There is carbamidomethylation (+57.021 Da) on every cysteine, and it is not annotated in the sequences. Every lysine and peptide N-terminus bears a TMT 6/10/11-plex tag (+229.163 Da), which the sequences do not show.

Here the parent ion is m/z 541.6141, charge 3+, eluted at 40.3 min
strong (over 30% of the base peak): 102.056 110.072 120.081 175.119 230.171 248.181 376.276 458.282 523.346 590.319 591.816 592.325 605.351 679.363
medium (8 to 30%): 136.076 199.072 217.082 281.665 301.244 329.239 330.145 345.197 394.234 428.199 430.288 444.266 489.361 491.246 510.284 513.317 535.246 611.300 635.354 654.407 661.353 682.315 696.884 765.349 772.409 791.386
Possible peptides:
1. DIPVNPM(ox)CIYR: confident
Modified residues: oxidation on M7
Theoretical neutral mass: 1621.8159 Da
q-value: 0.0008
Measured neutral mass: 1621.820 Da
Residues whose order the peaks leave open: P3-V4, P6-M7, C8-Y10
Peak identities: y(1) at 175.119, y(4) at 611.300, y(6)^2 at 428.199, b(1) at 345.197, b(2) at 458.282, b(4) at 654.407, y(6)-64 at 791.386, a(2) at 430.288, Y immonium at 136.076, intact tag at 230.171

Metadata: Sampled organism(s): Rattus norvegicus. Sample conditions: material: adenohypophysis; multiplexed conditions: negative control and GnRH (gonadorelin) treated. Enzymatic digestion was performed using trypsin. Instrument and fragmentation method: Q Exactive HF, HCD.